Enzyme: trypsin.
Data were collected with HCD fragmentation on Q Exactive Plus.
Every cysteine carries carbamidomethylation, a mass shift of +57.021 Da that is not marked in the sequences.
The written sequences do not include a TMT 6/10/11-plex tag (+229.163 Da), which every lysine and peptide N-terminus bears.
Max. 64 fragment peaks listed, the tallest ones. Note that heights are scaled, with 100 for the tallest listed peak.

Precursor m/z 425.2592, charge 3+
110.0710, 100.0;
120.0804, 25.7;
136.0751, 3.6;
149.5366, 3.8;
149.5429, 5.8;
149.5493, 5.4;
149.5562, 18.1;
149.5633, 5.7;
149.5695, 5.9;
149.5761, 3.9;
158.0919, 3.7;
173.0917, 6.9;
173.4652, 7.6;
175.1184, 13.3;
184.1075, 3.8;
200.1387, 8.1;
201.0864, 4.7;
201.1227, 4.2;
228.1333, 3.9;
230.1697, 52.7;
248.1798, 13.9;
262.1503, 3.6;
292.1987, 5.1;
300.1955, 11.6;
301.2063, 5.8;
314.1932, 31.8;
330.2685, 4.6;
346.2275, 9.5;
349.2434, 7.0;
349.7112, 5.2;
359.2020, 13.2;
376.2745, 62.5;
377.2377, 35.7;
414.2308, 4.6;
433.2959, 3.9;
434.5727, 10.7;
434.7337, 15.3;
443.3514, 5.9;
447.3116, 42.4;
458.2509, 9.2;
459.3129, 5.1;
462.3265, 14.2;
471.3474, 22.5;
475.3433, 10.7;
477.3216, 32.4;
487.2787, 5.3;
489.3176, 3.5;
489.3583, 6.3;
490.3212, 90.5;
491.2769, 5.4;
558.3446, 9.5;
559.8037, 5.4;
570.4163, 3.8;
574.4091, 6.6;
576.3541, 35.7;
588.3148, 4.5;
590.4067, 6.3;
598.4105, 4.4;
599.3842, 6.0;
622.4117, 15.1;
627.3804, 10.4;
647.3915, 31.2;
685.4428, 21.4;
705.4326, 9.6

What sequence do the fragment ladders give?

Converting the precursor at m/z 425.2592 (3+) to neutral mass gives 1272.756 Da.

y series | from C-terminus | start H2O + H+ (19.018):
y1 376.2745: +357.2567 = K(+229.16)
y2 447.3116: +71.0371 = A
y3 576.3541: +129.0425 = E
y4 647.3915: +71.0374 = A
Last y ion to MH+: 626.37 = an unread stretch

Reading the b ions from the N-terminus, with a proton (1.007) as the start:
b1 377.2377: +376.2304 = F with the terminal +229.16
b2 490.3212: +113.0835 = L/I
b3 627.3804: +137.0592 = H

The peptide assignment is FLHAEAK, for which the calculated mass is 1272.760 Da. Caveat: nothing in these steps tells L from I.

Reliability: 99%
Assignments: 110.0710 (immonium H), 120.0804 (immonium F), 173.0917 (AE-28 internal), 201.0864 (AE internal), 230.1697 (cleaved tag), 314.1932 (b(3)(2+)), 349.2434 (a(1)), 349.7112 (b(4)(2+)), 376.2745 (y(1)), 377.2377 (b(1)), 414.2308 (b(5)(2+)), 447.3116 (y(2)), 462.3265 (a(2)), 490.3212 (b(2)), 558.3446 (y(3)-18), 576.3541 (y(3)), 599.3842 (a(3)), 627.3804 (b(3)), 647.3915 (y(4))